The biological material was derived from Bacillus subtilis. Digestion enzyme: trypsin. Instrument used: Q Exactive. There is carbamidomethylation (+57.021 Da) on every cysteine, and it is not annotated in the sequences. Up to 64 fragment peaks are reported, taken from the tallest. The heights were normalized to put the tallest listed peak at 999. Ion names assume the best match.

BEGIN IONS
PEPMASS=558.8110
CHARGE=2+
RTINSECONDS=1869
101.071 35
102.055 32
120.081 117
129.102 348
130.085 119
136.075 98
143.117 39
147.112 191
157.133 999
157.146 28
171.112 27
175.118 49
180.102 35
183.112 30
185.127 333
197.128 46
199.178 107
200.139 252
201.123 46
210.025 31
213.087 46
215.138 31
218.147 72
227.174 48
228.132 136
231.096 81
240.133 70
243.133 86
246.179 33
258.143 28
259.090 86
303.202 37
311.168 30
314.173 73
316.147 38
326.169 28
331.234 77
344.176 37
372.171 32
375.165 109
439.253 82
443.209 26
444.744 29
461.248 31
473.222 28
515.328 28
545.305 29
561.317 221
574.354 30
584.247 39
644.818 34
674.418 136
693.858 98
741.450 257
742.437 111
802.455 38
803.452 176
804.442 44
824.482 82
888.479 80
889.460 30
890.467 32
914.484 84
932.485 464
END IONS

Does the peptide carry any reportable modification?
No.

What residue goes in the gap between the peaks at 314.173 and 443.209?
Gap of 129.036 observed, consistent with residue mass 129.043 for glutamate (E).

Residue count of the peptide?
10 residues.

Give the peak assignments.
147.112,y1
218.147,y2
331.234,y3
561.317,y5
674.418,y6
803.452,y7
932.485,y8
185.127,b2
314.173,b3
443.209,b4
129.102,y1-H2O
130.085,y1-NH3
200.139,y2-H2O
201.123,y2-NH3
914.484,y8-H2O
157.133,a2
197.128,IT-H2O internal
213.087,TE-H2O internal
215.138,IT internal
231.096,TE internal
243.133,IE internal
259.090,EE internal
473.222,EEIT internal
102.055,immonium E

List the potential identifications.
AIEEITEIAK
Confidence: confident
Also possible: none in contention

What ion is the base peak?
The ion at m/z 157.133 is a2, corresponding to the first 2 residues (AI), charge 1+, minus CO.

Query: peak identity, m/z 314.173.
Peak at m/z 314.173, assigned b3: the first 3 residues (AIE), charge 1+.